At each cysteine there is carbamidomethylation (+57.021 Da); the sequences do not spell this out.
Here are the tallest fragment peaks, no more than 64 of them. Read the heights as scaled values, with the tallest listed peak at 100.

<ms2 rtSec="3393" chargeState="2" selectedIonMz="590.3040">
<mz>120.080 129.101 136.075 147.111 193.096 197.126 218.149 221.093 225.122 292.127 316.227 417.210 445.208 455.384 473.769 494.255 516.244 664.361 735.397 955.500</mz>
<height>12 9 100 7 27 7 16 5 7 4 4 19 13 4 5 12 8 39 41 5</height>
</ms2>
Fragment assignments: {"147.111": "y1 +K", "218.149": "y2 +A", "494.255": "y4 +FE", "664.361": "y6 +GI", "735.397": "y7 +A", "955.500": "y9 +GY", "225.122": "b2 +[-17.0265]-QL", "445.208": "b4 +GY", "516.244": "b5 +A", "129.101": "y1-H2O", "197.126": "a2", "417.210": "a4", "193.096": "internal GY-CO", "221.093": "internal GY", "292.127": "internal GYA", "120.080": "Imm-F", "136.075": "Imm-Y"}
Best candidate: [-17.0265]-QLGYAGIFEAK [0.99]
Precursor error: -3.2 ppm | Order not shown by the fragments: Q1-L2, G3-Y4, G6-I7, F8-E9

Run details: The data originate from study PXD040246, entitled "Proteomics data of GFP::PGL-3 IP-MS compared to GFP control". Material from Caenorhabditis elegans was analysed. Sample conditions: material: embryos; treatment: heat stress (26 °C); extract: GFP-Trap immunoprecipitation. The protease here was trypsin. Spectra from Orbitrap Exploris 480, fragmentation method HCD.